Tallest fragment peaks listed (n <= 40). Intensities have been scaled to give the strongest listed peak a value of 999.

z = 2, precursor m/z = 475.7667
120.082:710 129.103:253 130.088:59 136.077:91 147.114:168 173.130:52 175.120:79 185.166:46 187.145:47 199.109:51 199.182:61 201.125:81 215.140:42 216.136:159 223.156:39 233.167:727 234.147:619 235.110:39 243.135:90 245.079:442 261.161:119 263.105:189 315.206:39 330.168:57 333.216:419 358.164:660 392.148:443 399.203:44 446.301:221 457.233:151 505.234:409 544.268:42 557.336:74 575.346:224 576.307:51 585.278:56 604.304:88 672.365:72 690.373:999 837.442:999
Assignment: IFDELVSK
Confidence in the match: near certain, 99%
Other possibilities: none
Modified residues: none; Molecular formula: C44H71N9O14; Cleavages seen: 7 of 7; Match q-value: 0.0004; Order taken from the database: none
Peaks accounted for:
147.114,y1
234.147,y2
333.216,y3
446.301,y4
575.346,y5
690.373,y6
837.442,y7
261.161,b2
505.234,b4
129.103,y1-H2O
130.088,y1-NH3
216.136,y2-H2O
315.206,y3-H2O
215.140,y4-NH3 2+
557.336,y5-H2O
672.365,y6-H2O
233.167,a2
235.110,int FD-CO
243.135,int EL
245.079,int DE
263.105,int FD
358.164,int DEL
392.148,int FDE
457.233,int DELV
120.082,imm F

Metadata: The protease here was trypsin. The spectra come from Orbitrap Fusion Lumos, and fragmentation was by HCD.